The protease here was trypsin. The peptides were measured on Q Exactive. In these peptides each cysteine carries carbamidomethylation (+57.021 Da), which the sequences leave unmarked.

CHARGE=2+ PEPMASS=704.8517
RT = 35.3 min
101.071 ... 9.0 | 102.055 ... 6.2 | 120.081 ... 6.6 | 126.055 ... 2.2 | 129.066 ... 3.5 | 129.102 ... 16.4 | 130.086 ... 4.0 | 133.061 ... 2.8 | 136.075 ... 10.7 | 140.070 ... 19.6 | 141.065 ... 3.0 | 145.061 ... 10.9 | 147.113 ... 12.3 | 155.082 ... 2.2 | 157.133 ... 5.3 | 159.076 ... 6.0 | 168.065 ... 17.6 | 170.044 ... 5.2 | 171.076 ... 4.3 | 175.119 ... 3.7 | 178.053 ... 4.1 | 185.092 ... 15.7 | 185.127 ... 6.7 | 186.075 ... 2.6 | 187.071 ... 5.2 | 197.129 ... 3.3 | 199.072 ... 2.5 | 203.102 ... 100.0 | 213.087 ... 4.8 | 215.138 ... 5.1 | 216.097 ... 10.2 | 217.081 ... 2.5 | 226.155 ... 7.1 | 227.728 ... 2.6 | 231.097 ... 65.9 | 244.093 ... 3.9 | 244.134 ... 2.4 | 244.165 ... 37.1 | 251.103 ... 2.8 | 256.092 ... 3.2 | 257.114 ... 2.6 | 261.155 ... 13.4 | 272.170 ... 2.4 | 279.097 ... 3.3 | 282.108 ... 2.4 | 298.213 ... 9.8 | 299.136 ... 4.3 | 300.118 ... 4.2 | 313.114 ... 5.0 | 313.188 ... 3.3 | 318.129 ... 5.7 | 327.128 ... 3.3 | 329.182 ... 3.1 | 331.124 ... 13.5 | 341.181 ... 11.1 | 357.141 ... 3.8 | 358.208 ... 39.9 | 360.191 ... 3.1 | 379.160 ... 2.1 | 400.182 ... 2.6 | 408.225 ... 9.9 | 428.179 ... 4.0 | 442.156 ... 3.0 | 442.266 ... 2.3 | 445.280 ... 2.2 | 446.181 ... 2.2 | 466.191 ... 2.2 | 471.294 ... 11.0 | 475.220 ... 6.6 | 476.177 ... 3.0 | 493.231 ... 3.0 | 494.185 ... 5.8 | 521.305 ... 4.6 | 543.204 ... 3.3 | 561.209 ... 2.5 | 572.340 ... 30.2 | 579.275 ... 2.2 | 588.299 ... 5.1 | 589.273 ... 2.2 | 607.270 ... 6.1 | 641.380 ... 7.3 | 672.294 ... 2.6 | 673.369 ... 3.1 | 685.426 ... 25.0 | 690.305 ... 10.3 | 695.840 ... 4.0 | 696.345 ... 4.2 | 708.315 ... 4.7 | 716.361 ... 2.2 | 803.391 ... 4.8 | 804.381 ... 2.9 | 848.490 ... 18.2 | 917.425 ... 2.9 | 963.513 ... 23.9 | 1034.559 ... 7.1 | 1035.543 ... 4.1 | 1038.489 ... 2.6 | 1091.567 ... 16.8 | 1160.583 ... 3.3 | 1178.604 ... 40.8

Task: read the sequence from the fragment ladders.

Taking the precursor at m/z 704.8517 with its charge of 2+, we get a neutral mass of 1407.689 Da.

We read the y series from the C-terminus, starting from water plus a proton (19.018):
y1 147.113: +128.095 = K
y2 244.165: +97.052 = P
y3 358.208: +114.043 = N
y4 471.294: +113.086 = L/I
y5 572.340: +101.046 = T
y6 685.426: +113.086 = L/I
y7 848.490: +163.064 = Y
y8 963.513: +115.023 = maybe D
y9 1034.559: +71.046 = A
y10 1091.567: +57.008 = G
y11 1178.604: +87.037 = S
Subtracting the last y ion from MH+: 230.09 = maybe E + T, or M + V; order not shown

b series | from N-terminus | start H+ (1.007):
b2 231.097: +230.090 = maybe E + T, or M + V; order not shown
b3 318.129: +87.032 = S
b ion 561.209: +243.080 = maybe D + Q, or E + N; order not shown

Reading, N- to C-terminus: [230.090]SGA[115.023]YLTLNPK (unresolved stretches are given as masses). Leu and Ile weigh the same, so both are written L.

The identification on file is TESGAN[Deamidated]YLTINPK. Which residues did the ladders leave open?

TE accounts for the 230.090 gap (calc. 230.090).
N[Deamidated] accounts for the 115.023 gap (calc. 115.027).
Calculated mass 1407.688 Da; observed 1407.689 Da.

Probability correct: 99%
Identified fragments: 147.113 y1, 244.165 y2, 358.208 y3, 471.294 y4, 572.340 y5, 685.426 y6, 848.490 y7, 963.513 y8, 1034.559 y9, 1091.567 y10, 1178.604 y11, 231.097 b2, 318.129 b3, 561.209 b6, 129.102 y1-H2O, 130.086 y1-NH3, 226.155 y2-H2O, 341.181 y3-NH3, 1160.583 y11-H2O, 213.087 b2-H2O, 300.118 b3-H2O, 357.141 b4-H2O, 428.179 b5-H2O, 543.204 b6-H2O, 203.102 a2, 695.840 precursor-H2O++, 101.071 internal GA-CO, 129.066 internal GA, 145.061 internal SG, 159.076 internal AN[Deamidated]-CO, 187.071 internal AN[Deamidated], 197.129 internal LT-H2O, 199.072 internal ES-H2O, 215.138 internal LT, 216.097 internal SGA, 217.081 internal ES, 244.093 internal GAN[Deamidated], 251.103 internal N[Deamidated]Y-CO, 279.097 internal N[Deamidated]Y, 329.182 internal TIN, 331.124 internal SGAN[Deamidated], 442.266 internal LTIN, 493.231 internal N[Deamidated]YLT, 102.055 E immonium, 136.075 Y immonium, 696.345 precursor-H2O++ iso1